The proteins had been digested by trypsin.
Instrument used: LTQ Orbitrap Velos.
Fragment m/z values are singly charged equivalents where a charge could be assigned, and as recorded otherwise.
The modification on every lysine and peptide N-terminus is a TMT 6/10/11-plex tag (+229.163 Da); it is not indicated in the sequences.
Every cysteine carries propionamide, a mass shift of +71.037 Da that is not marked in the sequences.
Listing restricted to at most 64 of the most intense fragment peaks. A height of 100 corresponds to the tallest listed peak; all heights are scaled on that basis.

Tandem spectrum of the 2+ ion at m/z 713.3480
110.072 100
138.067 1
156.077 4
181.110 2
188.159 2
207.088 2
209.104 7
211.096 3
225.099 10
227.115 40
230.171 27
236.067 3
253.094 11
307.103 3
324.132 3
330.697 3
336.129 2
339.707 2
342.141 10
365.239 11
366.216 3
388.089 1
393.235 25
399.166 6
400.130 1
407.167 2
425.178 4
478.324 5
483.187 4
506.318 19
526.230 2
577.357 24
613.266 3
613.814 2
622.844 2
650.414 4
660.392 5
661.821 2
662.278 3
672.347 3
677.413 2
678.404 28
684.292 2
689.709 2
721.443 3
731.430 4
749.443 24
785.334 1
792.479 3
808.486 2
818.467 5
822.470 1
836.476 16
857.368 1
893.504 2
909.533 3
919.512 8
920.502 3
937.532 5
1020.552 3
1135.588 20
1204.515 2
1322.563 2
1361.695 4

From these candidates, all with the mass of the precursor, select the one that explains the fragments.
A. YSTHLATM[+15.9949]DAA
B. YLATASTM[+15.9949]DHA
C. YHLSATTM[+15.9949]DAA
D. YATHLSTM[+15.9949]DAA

B, that is, YLATASTM[+15.9949]DHA. Matches (b and y ions) = 1 for A, 10 for B, 1 for C and 1 for D.

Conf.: secure, 99%
Explained peaks: 110.072 is H immonium, 209.104 is y_2-H2O, 225.099 is internal-DH-CO, 227.115 is y_2, 230.171 is cleaved tag, 253.094 is internal-DH, 324.132 is y_3-H2O, 342.141 is y_3, 365.239 is a_1, 393.235 is b_1, 400.130 is internal-M[+15.9949]DH, 425.178 is y_8++, 478.324 is a_2, 506.318 is b_2, 526.230 is y_5-CH4SO, 577.357 is b_3, 650.414 is a_4, 660.392 is b_4-H2O, 678.404 is b_4, 721.443 is a_5, 731.430 is b_5-H2O, 749.443 is b_5, 818.467 is b_6-H2O, 836.476 is b_6, 909.533 is a_7, 919.512 is b_7-H2O, 937.532 is b_7, 1135.588 is b_9-CH4SO